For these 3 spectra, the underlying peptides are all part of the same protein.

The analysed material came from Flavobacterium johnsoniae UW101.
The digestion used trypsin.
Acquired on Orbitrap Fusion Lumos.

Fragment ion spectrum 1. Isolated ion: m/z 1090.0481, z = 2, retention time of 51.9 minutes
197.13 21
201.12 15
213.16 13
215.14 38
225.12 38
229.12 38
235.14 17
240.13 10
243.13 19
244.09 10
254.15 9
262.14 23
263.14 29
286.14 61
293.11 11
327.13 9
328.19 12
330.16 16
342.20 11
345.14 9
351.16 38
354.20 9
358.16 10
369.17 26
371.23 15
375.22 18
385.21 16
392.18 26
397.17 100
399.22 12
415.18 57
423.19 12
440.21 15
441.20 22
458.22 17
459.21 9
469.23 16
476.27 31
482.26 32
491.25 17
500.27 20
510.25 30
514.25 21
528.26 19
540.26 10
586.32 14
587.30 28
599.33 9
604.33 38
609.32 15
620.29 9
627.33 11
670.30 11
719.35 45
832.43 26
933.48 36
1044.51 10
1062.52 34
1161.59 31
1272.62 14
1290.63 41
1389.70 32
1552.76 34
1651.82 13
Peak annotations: 262.14 y_2 +DK, 375.22 y_3 +L, 476.27 y_4 +T, 604.33 y_5 +Q, 719.35 y_6 +D, 832.43 y_7 +L, 933.48 y_8 +T, 1062.52 y_9 +E, 1161.59 y_10 +V, 1290.63 y_11 +E, 1389.70 y_12 +V, 1552.76 y_13 +Y, 1651.82 y_14 +V, 243.13 b_2 +EL, 415.18 b_4 +GD, 528.26 b_5 +I, 627.33 b_6 +V, 586.32 y_5-H2O, 587.30 y_5-NH3, 1044.51 y_9-H2O, 1272.62 y_11-H2O, 225.12 b_2-H2O, 397.17 b_4-H2O, 510.25 b_5-H2O, 609.32 b_6-H2O, 215.14 a_2, 500.27 a_5, 599.33 a_6, 201.12 internal DI-CO, 213.16 internal IV, 229.12 internal DI, 235.14 internal VY-CO, 244.09 internal DQ, 263.14 internal VY, 286.14 internal LGD, 327.13 internal DQT-H2O, 328.19 internal DIV, 330.16 internal VET, 345.14 internal DQT, 358.16 internal EVE, 385.21 internal GDIV, 392.18 internal YVE, 399.22 internal LGDI, 458.22 internal TLDQ, 459.21 internal EVET, 491.25 internal DIVY
Top candidate: ELGDIVYVEVETLDQTLDK (99%)

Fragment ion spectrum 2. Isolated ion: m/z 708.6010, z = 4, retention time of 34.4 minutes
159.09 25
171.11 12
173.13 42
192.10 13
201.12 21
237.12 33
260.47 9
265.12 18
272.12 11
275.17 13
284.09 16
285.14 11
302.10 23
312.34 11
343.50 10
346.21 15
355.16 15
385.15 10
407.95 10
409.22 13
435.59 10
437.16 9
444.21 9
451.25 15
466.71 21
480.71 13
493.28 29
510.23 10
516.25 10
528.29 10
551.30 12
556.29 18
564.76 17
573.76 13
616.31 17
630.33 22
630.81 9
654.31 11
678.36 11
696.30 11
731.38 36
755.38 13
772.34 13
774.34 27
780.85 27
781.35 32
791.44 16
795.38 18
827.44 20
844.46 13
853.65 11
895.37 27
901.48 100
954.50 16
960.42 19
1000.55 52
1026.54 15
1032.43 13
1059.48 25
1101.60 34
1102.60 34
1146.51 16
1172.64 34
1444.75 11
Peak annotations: 275.17 y_2 +QK, 346.21 y_3 +A, 493.28 y_4 +F, 630.33 y_5 +H, 731.38 y_6 +T, 844.46 y_7 +I, 901.48 y_8 +G, 451.25 y_8 2+, 1000.55 y_9 +V, 1101.60 y_10 +T, 551.30 y_10 2+, 1172.64 y_11 +A, 265.12 b_2 +YT, 774.34 b_6, 960.42 b_7 +W, 480.71 b_7 2+, 1059.48 b_8 +V, 1146.51 b_9 +S, 573.76 b_9 2+, 780.85 b_13 2+, 827.44 y_7-NH3, 564.76 b_9-H2O 2+, 237.12 a_2, 171.11 internal VA, 173.13 internal SI-CO, 201.12 internal SI, 272.12 internal GDV, 284.09 internal EGD-H2O, 302.10 internal EGD, 409.22 internal GITH, 510.23 internal KDHE, 159.09 immonium W, 781.35 b_13 2+ M+1, 1102.60 y_10 M+1
Top candidate: YTKDHEWVSIEGDVATVGITHFAQK (99%)

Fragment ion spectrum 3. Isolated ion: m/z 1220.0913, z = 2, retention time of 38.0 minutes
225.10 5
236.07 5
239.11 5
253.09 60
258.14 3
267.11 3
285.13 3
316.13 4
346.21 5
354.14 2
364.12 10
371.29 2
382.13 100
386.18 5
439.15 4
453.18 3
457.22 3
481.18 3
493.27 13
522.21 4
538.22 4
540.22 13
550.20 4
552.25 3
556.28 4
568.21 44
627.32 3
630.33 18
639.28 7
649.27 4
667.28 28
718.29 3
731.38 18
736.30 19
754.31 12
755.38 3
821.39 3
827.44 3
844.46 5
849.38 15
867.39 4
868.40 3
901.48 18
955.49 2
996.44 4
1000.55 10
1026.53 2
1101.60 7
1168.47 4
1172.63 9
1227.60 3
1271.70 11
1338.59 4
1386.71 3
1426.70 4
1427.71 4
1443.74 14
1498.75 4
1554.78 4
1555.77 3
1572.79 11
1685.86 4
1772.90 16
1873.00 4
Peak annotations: 346.21 y_3 +AQK, 493.27 y_4 +F, 630.33 y_5 +H, 731.38 y_6 +T, 844.46 y_7 +I, 901.48 y_8 +G, 1000.55 y_9 +V, 1101.60 y_10 +T, 1172.63 y_11 +A, 1271.70 y_12 +V, 1443.74 y_14 +GD, 1572.79 y_15 +E, 1685.86 y_16 +I, 1772.90 y_17 +S, 253.09 b_2 +DH, 382.13 b_3 +E, 568.21 b_4 +W, 667.28 b_5 +V, 754.31 b_6 +S, 867.39 b_7 +I, 996.44 b_8 +E, 1168.47 b_10 +GD, 1338.59 b_12 +VA, 258.14 y_2-NH3, 827.44 y_7-NH3, 1554.78 y_15-H2O, 1555.77 y_15-NH3, 364.12 b_3-H2O, 550.20 b_4-H2O, 649.27 b_5-H2O, 736.30 b_6-H2O, 849.38 b_7-H2O, 225.10 a_2, 354.14 a_3, 540.22 a_4, 639.28 a_5, 239.11 internal TH, 267.11 internal HE, 285.13 internal HF, 316.13 internal EW, 386.18 internal THF, 453.18 internal HEW, 457.22 internal THFA, 552.25 internal HEWV
Top candidate: DHEWVSIEGDVATVGITHFAQK (99%)

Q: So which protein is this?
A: Glycine cleavage system H protein (gcvH, Q5I6C6).

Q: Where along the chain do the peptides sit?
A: YTKDHEWVSIEGDVATVGITHFAQK (9-33), DHEWVSIEGDVATVGITHFAQK (12-33), ELGDIVYVEVETLDQTLDK (34-52).

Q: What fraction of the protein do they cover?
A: 35% coverage, from 44 of 126 residues.